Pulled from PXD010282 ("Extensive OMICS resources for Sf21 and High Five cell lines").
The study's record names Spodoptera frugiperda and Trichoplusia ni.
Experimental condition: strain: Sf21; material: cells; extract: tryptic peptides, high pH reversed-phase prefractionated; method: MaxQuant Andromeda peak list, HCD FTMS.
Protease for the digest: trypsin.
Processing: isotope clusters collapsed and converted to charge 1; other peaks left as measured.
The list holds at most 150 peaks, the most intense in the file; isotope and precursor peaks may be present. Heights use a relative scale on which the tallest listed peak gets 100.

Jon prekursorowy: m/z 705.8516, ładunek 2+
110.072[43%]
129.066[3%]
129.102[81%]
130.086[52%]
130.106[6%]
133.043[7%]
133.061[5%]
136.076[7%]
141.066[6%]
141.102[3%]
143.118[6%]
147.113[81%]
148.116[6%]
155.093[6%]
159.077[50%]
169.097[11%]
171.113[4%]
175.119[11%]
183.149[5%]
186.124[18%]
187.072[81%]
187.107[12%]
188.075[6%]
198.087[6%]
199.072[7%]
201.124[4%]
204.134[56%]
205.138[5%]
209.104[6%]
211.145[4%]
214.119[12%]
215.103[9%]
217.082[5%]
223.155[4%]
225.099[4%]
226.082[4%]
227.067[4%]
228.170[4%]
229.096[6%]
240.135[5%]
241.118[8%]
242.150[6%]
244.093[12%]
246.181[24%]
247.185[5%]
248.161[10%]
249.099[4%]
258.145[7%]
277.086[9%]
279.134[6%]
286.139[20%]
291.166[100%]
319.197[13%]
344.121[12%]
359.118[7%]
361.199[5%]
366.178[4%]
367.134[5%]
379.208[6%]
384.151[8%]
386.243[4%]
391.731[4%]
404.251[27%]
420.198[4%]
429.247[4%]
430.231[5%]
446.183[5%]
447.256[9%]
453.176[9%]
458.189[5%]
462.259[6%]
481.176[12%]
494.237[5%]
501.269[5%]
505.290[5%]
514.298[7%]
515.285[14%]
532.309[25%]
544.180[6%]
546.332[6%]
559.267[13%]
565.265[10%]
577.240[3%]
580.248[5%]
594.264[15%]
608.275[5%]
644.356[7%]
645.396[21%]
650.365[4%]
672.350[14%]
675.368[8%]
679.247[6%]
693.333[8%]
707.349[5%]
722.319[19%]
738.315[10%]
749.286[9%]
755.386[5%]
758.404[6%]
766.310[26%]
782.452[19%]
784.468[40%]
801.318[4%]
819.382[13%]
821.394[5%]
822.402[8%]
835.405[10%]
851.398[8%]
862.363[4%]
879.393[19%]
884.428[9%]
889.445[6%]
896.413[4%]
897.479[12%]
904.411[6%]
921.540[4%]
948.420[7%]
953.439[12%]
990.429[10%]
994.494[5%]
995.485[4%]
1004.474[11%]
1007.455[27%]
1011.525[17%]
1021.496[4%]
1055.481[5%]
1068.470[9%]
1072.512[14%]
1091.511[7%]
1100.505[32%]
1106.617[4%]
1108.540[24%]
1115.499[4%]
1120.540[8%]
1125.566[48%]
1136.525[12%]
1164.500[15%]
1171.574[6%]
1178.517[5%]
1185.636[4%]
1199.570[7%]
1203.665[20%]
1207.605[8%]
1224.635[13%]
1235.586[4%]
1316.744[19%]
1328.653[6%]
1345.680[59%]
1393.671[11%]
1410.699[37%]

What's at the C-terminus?
K (lysine).

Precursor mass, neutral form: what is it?
Result 1409.689 Da; calc: (m/z − 1.00728) × 2.

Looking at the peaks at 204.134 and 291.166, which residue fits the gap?
Delta = 87.032; match: serine (S) (residue mass 87.032).

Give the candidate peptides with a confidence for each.
  DAVNNDHIQISGK, 99%

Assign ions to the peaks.
H immonium: 110.072
y1-H2O: 129.102
y1-NH3: 130.086
y1-H2O M+1: 130.106
AV-CO internal: 143.118
y1: 147.113
y1 M+1: 148.116
a2: 159.077
AV internal: 171.113
y2-H2O: 186.124
b2: 187.072
y2-NH3: 187.107
b2 M+1: 188.075
IS internal: 201.124
y2: 204.134
y2 M+1: 205.138
VN internal: 214.119
IQ internal: 242.150
a3: 258.145
b3: 286.139
y3: 291.166
NND internal: 344.121
DHI internal: 366.178
NDH internal: 367.134
HIQ internal: 379.208
y4-H2O: 386.243
y7 2+: 391.731
y4: 404.251
NNDH internal: 481.176
DHIQ internal: 494.237
y5-H2O: 514.298
y5-NH3: 515.285
y5: 532.309
y6: 645.396
a7: 738.315
b7-NH3: 749.286
b7: 766.310
y7: 782.452
a8: 851.398
b8-NH3: 862.363
b8: 879.393
y8: 897.479
b9-NH3: 990.429
y9-NH3: 994.494
b9: 1007.455
y9: 1011.525
y10-NH3: 1108.540
b10: 1120.540
y10: 1125.566
y11-NH3: 1207.605
y11: 1224.635
prec: 1410.699

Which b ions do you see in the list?
b2, b3, b7, b8, b9 and b10.